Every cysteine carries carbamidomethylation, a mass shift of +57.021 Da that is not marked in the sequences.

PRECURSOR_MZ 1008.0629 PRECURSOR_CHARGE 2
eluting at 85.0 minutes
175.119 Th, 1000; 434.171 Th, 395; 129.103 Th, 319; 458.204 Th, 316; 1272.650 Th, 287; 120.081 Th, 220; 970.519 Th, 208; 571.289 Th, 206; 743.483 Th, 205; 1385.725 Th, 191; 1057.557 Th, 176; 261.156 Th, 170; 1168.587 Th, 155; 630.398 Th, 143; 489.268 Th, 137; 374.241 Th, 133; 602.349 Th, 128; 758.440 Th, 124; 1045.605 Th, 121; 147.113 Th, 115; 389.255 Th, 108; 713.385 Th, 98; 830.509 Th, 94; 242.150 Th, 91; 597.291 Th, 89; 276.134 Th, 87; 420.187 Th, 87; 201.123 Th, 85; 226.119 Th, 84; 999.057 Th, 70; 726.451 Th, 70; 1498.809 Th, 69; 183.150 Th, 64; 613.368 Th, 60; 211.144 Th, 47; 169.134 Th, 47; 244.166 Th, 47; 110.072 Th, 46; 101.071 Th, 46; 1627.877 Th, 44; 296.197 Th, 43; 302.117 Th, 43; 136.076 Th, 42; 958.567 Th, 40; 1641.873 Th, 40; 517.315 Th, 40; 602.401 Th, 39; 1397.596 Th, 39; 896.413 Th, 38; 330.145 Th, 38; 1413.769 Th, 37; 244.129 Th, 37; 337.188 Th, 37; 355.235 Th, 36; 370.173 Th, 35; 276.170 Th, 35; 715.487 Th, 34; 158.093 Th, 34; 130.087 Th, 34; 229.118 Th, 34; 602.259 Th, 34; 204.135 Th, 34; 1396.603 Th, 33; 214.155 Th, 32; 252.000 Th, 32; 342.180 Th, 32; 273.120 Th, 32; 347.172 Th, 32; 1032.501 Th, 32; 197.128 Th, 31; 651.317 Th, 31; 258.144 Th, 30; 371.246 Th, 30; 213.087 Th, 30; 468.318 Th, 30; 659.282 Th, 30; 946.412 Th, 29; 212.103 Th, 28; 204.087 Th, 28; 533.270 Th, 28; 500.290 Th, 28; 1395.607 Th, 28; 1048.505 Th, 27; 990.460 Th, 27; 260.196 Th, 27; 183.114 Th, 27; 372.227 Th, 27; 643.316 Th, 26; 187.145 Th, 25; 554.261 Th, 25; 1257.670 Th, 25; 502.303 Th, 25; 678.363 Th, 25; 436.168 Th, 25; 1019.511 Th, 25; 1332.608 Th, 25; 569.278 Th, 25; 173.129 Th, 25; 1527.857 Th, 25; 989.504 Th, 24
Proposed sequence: KFIQLLSQSPDGVLDLNK 99%
Elemental formula: C91H151N23O28
Calculated monoisotopic mass: 2014.1099 Da
Mass error: +0.7 ppm
Explained intensity: 53%
Backbone bonds with an ion: 14 of 17
From protein: Transcription factor E2F3 (E2F3, O00716)
Location: 189-206
Organism: Homo sapiens
Neutral mass: 2014.111 Da
Order taken from the database: K1-F2, P10-D11, G12-V13
Fragment matches: imm. Q = 101.07, imm. F = 120.08, y1-H2O+ = 129.10, y1-NH3+ = 130.09, y1+ = 147.11, internal-LS-CO = 173.13, internal-LS-H2O = 183.11, internal-LS = 201.12, internal-PD = 213.09, internal-IQ-CO = 214.16, internal-LD = 229.12, internal-IQ = 242.15, y2-NH3+ = 244.13, y2+ = 261.16, b2+ = 276.17, internal-IQL = 355.24, b3-H2O+ = 371.25, b3-NH3+ = 372.23, y3+ = 374.24, b3+ = 389.26, internal-IQLL = 468.32, y4+ = 489.27, b4-NH3+ = 500.29, internal-FIQL = 502.30, b4+ = 517.32, internal-PDGVLD = 597.29, y5+ = 602.35, a5+ = 602.40, b5-NH3+ = 613.37, b5+ = 630.40, a6+ = 715.49, b6-NH3+ = 726.45, b6+ = 743.48, y7+ = 758.44, b7+ = 830.51, b8+ = 958.57, y9+ = 970.52, parent-H2O++ = 999.06, b9+ = 1045.61, y10+ = 1057.56, y11-NH3+ = 1168.59, b11+ = 1257.67, y12+ = 1272.65, y13+ = 1385.73, b13+ = 1413.77, y14+ = 1498.81, b15+ = 1641.87

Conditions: The sample was obtained from Homo sapiens. Protease for the digest: trypsin. Fragmentation technique: HCD.